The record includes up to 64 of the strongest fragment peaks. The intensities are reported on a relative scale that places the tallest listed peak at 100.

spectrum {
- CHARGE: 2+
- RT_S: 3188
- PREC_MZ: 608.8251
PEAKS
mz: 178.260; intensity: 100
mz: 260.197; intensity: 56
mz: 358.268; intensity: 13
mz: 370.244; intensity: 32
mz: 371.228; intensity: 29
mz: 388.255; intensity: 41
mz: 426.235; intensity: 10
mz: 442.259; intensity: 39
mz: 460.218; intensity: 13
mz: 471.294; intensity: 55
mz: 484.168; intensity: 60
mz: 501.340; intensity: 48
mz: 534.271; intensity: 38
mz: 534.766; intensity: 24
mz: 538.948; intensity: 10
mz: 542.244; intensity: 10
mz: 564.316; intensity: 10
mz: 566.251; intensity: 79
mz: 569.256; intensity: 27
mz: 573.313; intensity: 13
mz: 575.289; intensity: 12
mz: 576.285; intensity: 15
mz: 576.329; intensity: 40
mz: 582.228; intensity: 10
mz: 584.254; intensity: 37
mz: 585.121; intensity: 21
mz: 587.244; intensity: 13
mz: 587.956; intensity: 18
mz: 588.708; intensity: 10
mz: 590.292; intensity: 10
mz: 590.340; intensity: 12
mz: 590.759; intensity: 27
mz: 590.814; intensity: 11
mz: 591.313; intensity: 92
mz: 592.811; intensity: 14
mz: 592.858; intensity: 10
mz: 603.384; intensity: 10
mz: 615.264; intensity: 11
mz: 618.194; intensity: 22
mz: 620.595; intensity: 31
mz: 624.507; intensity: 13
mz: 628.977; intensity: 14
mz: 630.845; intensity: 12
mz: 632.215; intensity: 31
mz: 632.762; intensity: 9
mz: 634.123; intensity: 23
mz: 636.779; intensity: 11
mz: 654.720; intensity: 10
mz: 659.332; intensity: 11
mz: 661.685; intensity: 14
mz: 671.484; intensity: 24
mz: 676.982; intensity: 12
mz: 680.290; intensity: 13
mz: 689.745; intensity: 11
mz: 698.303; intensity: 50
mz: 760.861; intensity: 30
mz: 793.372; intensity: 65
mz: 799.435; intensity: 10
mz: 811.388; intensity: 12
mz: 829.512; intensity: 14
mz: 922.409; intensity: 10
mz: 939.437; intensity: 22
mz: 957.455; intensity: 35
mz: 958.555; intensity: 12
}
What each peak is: 260.20 y2, 370.24 y3-18, 371.23 y3-17, 388.26 y3, 471.29 TLQK internal, 484.17 b4-18, 501.34 y4, 534.27 b9-18^2, 534.77 b9-17^2, 615.26 b5, 698.30 b6-18, 811.39 b7-18, 829.51 y7, 939.44 b8-18, 957.46 b8, 958.56 y8
Assignment: EEENITLQKL (confidence 0.99)
Modified residues: none
Chemical formula: C52H89N13O20
Calculated monoisotopic mass: 1215.6347 Da
Precursor mass error: +0.8 ppm
Protein match: Protein bicaudal D homolog 1 (BICD1, Q96G01)
Taxon: Homo sapiens
Measured neutral mass: 1215.636 Da

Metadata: organism=Homo sapiens. Experimental condition: material: brain tumor tissue; clinical group: medulloblastoma; extract: HLA class I immunoprecipitation (W6/32). There was no protease digestion in this experiment. Fragmentation was carried out by CID, with Orbitrap Fusion Lumos as the instrument.